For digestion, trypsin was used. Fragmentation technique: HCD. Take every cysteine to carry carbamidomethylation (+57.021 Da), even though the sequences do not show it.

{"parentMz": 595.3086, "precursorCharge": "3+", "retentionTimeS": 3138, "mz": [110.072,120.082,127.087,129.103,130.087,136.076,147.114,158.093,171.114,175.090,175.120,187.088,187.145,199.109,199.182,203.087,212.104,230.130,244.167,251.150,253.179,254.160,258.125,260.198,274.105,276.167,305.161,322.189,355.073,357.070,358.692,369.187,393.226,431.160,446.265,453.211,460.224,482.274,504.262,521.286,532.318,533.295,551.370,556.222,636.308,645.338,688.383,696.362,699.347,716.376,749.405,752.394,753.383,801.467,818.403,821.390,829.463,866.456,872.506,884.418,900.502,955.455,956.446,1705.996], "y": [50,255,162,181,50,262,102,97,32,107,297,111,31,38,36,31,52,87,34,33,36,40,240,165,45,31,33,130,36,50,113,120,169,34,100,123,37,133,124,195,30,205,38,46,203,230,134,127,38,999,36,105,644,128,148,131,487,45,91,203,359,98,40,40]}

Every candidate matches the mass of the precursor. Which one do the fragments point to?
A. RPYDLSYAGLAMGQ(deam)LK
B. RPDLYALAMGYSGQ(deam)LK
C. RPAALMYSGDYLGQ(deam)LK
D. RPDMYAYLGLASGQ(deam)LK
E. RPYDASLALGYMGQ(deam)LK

It's B: RPDLYALAMGYSGQ(deam)LK.

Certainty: 99%
Annotation: b6 (716.376); y7 (753.383); b7 (829.463); b8 (900.502); imm(Y) (136.076); b5 (645.338); y5 (533.295); y8 (884.418); y1-18 (129.103); y2 (260.198); a6 (688.383); b4 (482.274); a7 (801.467); y6 (696.362); b3 (369.187); b6(2+) (358.692); int(AM-28) (175.090); y1 (147.114); y4 (446.265); y9 (955.455); a8 (872.506); y1-17 (130.087); int(SGQ(deam)) (274.105); b2 (254.160); b6-17 (699.347); int(AM) (203.087)